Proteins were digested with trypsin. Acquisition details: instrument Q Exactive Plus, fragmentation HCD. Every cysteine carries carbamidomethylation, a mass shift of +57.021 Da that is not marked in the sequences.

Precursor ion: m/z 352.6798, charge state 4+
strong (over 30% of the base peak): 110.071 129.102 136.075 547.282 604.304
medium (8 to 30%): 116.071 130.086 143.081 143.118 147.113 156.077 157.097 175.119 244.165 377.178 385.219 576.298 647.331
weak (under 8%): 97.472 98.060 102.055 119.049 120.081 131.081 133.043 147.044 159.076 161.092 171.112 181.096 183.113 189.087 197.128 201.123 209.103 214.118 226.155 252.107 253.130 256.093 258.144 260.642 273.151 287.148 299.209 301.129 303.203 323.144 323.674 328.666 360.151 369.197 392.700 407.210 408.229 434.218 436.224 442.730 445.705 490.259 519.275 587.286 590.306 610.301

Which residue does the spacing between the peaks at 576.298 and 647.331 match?
It works out to 71.033, which fits alanine (A) (residue mass 71.037).

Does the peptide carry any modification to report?
None.

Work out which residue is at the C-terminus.
That is lysine (K).

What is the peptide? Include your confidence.
STGGHALHAGSEGVK
Match confidence: confident, 99%

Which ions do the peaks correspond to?
102.055 is imm(E) | 110.071 is imm(H) | 129.102 is y1-H2O+ | 130.086 is y1-NH3+ | 147.113 is y1+ | 161.092 is a2+ | 189.087 is b2+ | 252.107 is int(GGH) | 303.203 is y3+ | 323.144 is int(GGHA) | 369.197 is y11+++ | 392.700 is y8++ | 407.210 is y13+++ | 519.275 is y5+ | 576.298 is y6+ | 647.331 is y7+

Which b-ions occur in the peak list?
b2.

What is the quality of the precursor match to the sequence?
Taking 352.6798 as the calculated m/z, the error equals -0.1 ppm.

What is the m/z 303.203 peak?
Identity of m/z 303.203: y3+ - the last 3 residues (GVK), charge 1+.